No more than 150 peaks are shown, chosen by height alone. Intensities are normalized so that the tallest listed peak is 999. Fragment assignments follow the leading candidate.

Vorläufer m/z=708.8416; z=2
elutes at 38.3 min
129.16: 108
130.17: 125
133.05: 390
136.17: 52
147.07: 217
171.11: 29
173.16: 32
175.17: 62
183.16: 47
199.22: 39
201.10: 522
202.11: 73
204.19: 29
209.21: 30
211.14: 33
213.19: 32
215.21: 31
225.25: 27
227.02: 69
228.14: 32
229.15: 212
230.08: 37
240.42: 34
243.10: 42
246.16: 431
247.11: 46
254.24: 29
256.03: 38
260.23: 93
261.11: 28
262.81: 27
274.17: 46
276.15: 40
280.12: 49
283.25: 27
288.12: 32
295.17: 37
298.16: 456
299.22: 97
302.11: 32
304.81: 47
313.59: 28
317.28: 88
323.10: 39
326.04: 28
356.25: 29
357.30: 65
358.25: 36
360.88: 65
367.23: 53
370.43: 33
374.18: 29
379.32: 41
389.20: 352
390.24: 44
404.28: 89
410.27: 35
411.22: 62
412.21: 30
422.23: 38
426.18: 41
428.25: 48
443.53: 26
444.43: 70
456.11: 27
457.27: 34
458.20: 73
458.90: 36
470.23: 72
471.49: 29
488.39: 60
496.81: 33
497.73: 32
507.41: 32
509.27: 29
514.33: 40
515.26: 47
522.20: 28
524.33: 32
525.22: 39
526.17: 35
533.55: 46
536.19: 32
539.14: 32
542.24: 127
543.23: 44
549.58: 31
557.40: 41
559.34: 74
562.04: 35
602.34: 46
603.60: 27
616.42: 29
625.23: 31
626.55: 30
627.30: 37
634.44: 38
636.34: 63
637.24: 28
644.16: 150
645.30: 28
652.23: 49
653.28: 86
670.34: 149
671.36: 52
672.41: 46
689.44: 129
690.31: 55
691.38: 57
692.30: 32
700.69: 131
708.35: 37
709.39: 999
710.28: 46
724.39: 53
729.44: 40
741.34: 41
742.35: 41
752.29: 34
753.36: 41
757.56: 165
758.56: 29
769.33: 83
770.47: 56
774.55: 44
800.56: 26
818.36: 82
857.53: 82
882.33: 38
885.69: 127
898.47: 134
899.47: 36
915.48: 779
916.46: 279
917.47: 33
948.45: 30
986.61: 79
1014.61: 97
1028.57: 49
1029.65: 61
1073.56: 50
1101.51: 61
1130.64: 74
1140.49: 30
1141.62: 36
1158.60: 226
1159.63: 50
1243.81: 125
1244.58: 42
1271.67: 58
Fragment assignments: 147.07: y1; 246.16: y2; 374.18: y3; 488.39: y4; 602.34: y5; 689.44: y6; 818.36: y7; 915.48: y8; 458.20: y8^2; 1028.57: y9; 229.15: b2; 389.20: b3; 129.16: y1-H2O; 130.17: y1-NH3; 356.25: y3-H2O; 357.30: y3-NH3; 470.23: y4-H2O; 898.47: y8-NH3; 211.14: b2-H2O; 201.10: a2; 390.24: b3 13C; 690.31: y6 13C; 899.47: y8-NH3 13C; 916.46: y8 13C
Peptide: DIC(cam)LPESNNQVK
Match probability: 99%
Other candidates: nothing close
Formula: C58H97N17O22S
Mass error: -2.0 ppm
Matched intensity: 33%
Bonds covered: 10 of 11
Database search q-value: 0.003
Organism: Homo sapiens
Observed mass: 1415.669 Da

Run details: The biological source of the sample is Homo sapiens. The sample: run type: fraction series; strain: HCCLM3; material: cultured cells; health: hepatocellular carcinoma; medium: DMEM with 10% fetal bovine serum; extract: whole-cell lysate tryptic peptides, high-pH reversed-phase fractionated; fraction: 2. The enzyme used for digestion was trypsin. MS/MS on Q Exactive HF, fragmentation by HCD. Fragment m/z values are accurate only to about 0.5.